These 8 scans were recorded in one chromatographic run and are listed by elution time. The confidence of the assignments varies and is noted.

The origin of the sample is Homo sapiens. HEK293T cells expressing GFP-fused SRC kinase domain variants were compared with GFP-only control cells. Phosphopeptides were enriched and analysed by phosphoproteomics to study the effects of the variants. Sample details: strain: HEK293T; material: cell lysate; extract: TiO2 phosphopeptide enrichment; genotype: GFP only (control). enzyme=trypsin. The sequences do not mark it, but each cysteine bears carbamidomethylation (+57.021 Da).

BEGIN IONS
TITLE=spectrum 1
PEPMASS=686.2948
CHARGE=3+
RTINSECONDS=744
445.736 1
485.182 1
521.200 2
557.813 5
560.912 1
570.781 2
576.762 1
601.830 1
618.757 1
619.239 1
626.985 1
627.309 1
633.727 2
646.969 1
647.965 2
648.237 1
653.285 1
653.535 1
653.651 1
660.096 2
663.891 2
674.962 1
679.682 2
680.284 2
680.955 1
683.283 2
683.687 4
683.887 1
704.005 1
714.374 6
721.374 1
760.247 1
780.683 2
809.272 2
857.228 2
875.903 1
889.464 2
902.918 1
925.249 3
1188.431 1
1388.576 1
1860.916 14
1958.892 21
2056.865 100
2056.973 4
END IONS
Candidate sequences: {"HAS(ph)SS(ph)PESPKPAPAPGSHR": 0.45, "HASS(ph)S(ph)PESPKPAPAPGSHR": 0.30, "HAS(ph)S(ph)SPESPKPAPAPGSHR": 0.10}
Localization is not certain.
Fragment assignments (top candidate): y(7) at 721.374, y(9) at 889.464, y(11)²⁺ at 557.813, y(14)²⁺ at 714.374, y(17)-H3PO4²⁺ at 875.903, b(8)-H2O at 925.249, p-H2O³⁺ at 680.284, p at 2056.865

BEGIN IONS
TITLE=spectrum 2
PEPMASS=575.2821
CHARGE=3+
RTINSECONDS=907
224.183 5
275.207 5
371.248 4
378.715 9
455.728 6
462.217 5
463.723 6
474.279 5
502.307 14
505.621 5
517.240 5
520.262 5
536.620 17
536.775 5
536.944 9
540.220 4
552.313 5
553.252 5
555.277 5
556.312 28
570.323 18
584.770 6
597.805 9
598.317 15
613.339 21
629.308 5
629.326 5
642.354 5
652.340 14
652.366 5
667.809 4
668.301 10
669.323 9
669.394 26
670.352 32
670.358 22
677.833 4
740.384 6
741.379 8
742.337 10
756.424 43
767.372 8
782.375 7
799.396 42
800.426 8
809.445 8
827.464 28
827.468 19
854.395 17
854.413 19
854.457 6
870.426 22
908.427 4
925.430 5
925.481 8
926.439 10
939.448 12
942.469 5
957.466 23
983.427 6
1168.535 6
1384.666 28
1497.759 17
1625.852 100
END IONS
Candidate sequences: {"YAGHKNQSAT(ph)LLGQR": 0.55}
Fragment assignments: y(6) at 767.372, b(7) at 799.396, b(9) at 957.466, y(6)-H3PO4 at 669.394, y(8)-H3PO4 at 827.468, y(8)-NH3 at 908.427, b(9)-H2O at 939.448

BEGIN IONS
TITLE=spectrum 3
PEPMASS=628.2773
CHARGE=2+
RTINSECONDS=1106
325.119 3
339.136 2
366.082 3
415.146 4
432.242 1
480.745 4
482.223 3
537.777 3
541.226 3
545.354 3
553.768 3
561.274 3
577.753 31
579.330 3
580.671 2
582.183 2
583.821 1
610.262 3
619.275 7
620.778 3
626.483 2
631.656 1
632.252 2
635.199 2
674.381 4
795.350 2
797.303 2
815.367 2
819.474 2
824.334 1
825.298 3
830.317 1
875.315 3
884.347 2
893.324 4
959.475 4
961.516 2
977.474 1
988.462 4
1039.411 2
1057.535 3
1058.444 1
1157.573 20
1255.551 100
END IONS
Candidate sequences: {"T(ph)PSSEEISPTK": 0.40, "TPS(ph)SEEISPTK": 0.30, "TPSS(ph)EEISPTK": 0.20}
Localization is not certain.
Fragment assignments (top candidate): y(4) at 432.242, y(6) at 674.381, y(9) at 977.474, y(10)²⁺ at 537.777, b(5) at 582.183, y(9)-H2O at 959.475, b(8)-H2O at 893.324, p-H2O²⁺ at 619.275, p at 1255.551

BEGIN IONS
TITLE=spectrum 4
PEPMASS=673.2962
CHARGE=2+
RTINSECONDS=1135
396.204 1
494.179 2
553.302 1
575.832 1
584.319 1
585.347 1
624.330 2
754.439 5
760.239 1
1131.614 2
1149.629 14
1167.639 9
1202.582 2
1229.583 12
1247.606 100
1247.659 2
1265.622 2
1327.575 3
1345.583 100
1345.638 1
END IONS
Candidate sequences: {"S(ph)RTS(ph)PAPWKR": 0.40, "SRT(ph)S(ph)PAPWKR": 0.15}
Localization is not certain.
Fragment assignments (top candidate): y(6) at 754.439, b(6) at 760.239, b(4)-H3PO4 at 494.179, p at 1345.583

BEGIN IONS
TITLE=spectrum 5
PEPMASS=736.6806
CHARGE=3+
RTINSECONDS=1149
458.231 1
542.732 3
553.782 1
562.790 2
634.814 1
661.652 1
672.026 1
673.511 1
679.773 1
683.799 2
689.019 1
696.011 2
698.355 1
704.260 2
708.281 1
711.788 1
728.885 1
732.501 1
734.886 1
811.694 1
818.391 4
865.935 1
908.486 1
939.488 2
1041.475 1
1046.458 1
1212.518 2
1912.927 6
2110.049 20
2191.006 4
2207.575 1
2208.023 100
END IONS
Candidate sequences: {"KS(ph)PSRLS(ph)PAQGPPQPQSSAK": 0.70, "KS(ph)PS(ph)RLSPAQGPPQPQSSAK": 0.15}
Localization is not certain.
Fragment assignments (top candidate): y(9) at 939.488, y(11)²⁺ at 562.790, y(18) at 1912.927, b(9)²⁺ at 542.732, b(10) at 1212.518, b(12)²⁺ at 683.799, y(11)-H2O²⁺ at 553.782, b(7)-H3PO4 at 818.391, b(8)-H3PO4²⁺ at 458.231, b(12)-H3PO4²⁺ at 634.814, p at 2208.023

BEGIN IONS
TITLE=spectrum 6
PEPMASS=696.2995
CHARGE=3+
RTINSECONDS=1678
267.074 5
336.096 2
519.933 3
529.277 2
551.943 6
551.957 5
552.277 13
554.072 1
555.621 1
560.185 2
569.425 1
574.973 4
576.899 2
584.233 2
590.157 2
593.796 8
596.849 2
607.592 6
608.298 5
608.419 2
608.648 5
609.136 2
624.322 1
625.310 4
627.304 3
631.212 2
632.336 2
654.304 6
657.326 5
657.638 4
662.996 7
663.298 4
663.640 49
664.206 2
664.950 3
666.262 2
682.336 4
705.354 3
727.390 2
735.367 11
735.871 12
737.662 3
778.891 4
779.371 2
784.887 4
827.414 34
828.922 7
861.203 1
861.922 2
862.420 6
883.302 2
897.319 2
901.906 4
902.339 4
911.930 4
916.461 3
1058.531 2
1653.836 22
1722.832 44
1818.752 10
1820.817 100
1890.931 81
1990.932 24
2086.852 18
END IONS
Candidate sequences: {"S(ph)VS(ph)PSPSVLSEGRDEPQR": 0.90}
Modifications: phosphorylation on S1 and phosphorylation on S3 | Formula: C79H133N25O37P2 | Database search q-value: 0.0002
Fragment assignments: y(4) at 529.277, y(10)²⁺ at 593.796, y(13)²⁺ at 735.367, y(14)²⁺ at 778.891, y(15) at 1653.836, y(15)²⁺ at 827.414, y(15)³⁺ at 551.943, y(16) at 1820.817, b(2) at 267.074, y(16)-H3PO4 at 1722.832, y(16)-H3PO4²⁺ at 861.922, y(16)-H2O²⁺ at 901.906, b(3)-H3PO4 at 336.096, b(8)-H2O at 883.302, p-H3PO4³⁺ at 663.640, y(13)²⁺ M+1 at 735.871

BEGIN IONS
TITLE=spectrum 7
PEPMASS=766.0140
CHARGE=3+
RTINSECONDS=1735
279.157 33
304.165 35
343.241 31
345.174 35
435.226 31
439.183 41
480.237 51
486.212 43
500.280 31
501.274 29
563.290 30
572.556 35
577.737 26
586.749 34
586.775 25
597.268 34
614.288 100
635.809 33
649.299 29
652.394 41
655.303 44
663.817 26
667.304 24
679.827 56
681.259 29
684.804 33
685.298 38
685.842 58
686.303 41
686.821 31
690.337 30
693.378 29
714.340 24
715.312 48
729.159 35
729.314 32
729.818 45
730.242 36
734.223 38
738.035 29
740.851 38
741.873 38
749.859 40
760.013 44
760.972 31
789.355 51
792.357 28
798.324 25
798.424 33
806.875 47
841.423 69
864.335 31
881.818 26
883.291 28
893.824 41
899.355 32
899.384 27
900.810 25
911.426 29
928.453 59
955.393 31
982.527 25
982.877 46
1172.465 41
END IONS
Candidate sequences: {"QQTQQVQSPVDSATMS(ph)PVER": 0.98}
Modifications: phosphorylation on S16 | Formula: C90H151N28O38PS | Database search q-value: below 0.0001
Fragment assignments: y(2) at 304.165, y(4) at 500.280, y(6) at 798.324, y(7) at 899.355, y(10) at 1172.465, y(12)²⁺ at 684.804, y(14)²⁺ at 792.357, b(5) at 614.288, b(7) at 841.423, b(8) at 928.453, y(9)-H3PO4²⁺ at 480.237, y(10)-H2O²⁺ at 577.737, y(12)-H3PO4²⁺ at 635.809, b(5)-NH3 at 597.268, b(8)-NH3 at 911.426, p-H2O³⁺ at 760.013

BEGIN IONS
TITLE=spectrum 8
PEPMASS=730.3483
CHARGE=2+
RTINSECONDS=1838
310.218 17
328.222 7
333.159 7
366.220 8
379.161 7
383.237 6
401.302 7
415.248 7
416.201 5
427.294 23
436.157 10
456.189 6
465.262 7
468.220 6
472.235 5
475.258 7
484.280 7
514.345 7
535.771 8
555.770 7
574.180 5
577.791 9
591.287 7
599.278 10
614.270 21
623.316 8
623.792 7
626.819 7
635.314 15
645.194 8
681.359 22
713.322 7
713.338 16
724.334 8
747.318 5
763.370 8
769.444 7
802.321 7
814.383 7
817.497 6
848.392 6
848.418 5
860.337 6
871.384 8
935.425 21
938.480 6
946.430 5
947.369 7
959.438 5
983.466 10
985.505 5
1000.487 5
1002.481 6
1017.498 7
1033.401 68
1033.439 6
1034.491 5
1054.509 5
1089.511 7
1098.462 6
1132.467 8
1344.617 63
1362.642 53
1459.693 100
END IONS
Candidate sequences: {"ITLVSSGS(ph)GTMGAAK": 0.50, "ITLVSS(ph)GSGTMGAAK": 0.35, "ITLVS(ph)SGSGTMGAAK": 0.05}
Localization is not certain.
Fragment assignments (top candidate): y(7) at 635.314, y(8) at 802.321, y(11) at 1033.401, y(12) at 1132.467, b(3) at 328.222, b(4) at 427.294, y(10)-H3PO4 at 848.392, y(11)-H3PO4 at 935.425, y(11)-H3PO4²⁺ at 468.220, y(12)-H3PO4 at 1034.491, y(13)-H2O²⁺ at 614.270, b(3)-H2O at 310.218, p-H3PO4²⁺ at 681.359